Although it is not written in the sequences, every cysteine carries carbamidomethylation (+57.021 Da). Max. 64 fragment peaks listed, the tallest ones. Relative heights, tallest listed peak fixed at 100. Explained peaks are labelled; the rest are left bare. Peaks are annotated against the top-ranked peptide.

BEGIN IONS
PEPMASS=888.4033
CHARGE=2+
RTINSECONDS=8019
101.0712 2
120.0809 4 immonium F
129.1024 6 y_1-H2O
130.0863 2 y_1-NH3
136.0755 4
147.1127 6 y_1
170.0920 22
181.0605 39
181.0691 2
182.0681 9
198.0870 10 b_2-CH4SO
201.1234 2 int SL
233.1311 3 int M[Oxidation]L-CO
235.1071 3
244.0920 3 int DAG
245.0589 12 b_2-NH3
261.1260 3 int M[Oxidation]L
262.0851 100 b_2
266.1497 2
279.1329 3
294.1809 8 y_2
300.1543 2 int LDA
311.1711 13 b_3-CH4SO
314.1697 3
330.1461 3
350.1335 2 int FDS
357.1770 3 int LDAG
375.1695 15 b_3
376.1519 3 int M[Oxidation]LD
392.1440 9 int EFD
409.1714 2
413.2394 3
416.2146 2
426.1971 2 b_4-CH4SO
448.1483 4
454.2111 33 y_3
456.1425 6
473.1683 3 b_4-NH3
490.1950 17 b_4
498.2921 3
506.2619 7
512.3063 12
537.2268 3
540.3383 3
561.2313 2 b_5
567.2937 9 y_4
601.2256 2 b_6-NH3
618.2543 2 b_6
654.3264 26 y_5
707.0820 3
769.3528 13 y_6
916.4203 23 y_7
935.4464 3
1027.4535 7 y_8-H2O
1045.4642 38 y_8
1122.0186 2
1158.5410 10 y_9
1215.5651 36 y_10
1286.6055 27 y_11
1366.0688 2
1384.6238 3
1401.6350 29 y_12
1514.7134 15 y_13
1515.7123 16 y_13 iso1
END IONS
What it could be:
1) NM[Oxidation]LDAGIEFDSLCFK	0.99
PTMs: oxidation on M2
Elemental formula: C77H118N18O26S2
Calculated mass: 1774.7906 Da
Error: +0.8 ppm
Cleavages seen: 13 of 14
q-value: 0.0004
Neutral mass: 1774.792 Da

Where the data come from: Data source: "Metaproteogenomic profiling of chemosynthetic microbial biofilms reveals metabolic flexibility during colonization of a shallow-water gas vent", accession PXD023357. Recorded for this sample: organism: microbial mat metagenome (Epsilon- and Gammaproteobacteria); material: filamentous microbial biofilm; setting: shallow-water marine gas vent, about 3 m depth; extract: total protein, Laemmli buffer and urea, in-gel trypsin digest; method: label-free nanoLC-MS/MS, C18, Q Exactive HF, data-dependent acquisition. Proteins were cut into peptides with trypsin.